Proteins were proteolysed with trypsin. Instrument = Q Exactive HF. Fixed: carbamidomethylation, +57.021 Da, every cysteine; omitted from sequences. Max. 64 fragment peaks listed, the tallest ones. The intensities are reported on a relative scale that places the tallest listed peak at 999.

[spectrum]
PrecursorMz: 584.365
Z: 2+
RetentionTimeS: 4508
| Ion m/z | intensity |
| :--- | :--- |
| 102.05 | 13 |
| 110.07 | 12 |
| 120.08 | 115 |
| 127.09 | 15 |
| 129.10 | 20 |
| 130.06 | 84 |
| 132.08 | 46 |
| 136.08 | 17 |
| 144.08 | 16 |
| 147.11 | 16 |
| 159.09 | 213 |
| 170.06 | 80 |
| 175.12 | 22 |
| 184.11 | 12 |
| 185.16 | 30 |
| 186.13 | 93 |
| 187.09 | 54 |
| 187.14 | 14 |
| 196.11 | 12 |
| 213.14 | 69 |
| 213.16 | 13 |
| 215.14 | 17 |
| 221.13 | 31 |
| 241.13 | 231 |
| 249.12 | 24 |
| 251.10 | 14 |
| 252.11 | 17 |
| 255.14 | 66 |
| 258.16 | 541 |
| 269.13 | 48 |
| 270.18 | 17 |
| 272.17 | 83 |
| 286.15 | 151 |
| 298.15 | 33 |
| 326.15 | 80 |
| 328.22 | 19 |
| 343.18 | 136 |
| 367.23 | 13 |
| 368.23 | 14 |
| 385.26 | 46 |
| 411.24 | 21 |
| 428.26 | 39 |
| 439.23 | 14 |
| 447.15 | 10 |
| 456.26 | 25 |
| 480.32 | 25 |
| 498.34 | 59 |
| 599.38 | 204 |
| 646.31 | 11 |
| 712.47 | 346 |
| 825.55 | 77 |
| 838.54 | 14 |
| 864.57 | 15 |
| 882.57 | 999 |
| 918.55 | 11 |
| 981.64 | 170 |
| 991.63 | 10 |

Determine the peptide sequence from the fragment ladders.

Precursor: m/z 584.365; charge: 2+; neutral mass: 1166.715 Da.

The y-ion series, read from the C-terminus, with a start of 19.018 (water plus a proton):
y1 175.12: +156.10 = R
y2 272.17: +97.05 = P
y3 385.26: +113.09 = L/I
y4 498.34: +113.08 = L/I
y5 599.38: +101.04 = T
y6 712.47: +113.09 = L/I
y7 825.55: +113.08 = L/I
y8 882.57: +57.02 = G
y9 981.64: +99.07 = V
Difference between MH+ and the last y ion: 186.08 = W

b-ion ladder, read starting at the N-terminus, from a single proton (1.007):
b2 286.15: +285.14 = possibly E + R, or V + W (order not shown)
b3 343.18: +57.03 = G
b4 456.26: +113.08 = L/I

The peptide in the match is WVGIITLLPR, at 1166.718 Da by calculation. Note that the steps do not separate L from I.

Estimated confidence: firm
Ion assignments: y1 = 175.12, y2 = 272.17, y3 = 385.26, y4 = 498.34, y5 = 599.38, y6 = 712.47, y7 = 825.55, y8 = 882.57, y9 = 981.64, b2 = 286.15, b3 = 343.18, b4 = 456.26, y2-NH3 = 255.14, y3-NH3 = 368.23, y8-H2O = 864.57, a2 = 258.16, a4 = 428.26, internal-IT-CO = 187.14, internal-IT = 215.14, internal-VGI = 270.18, internal-IIT = 328.22, Imm-W = 159.09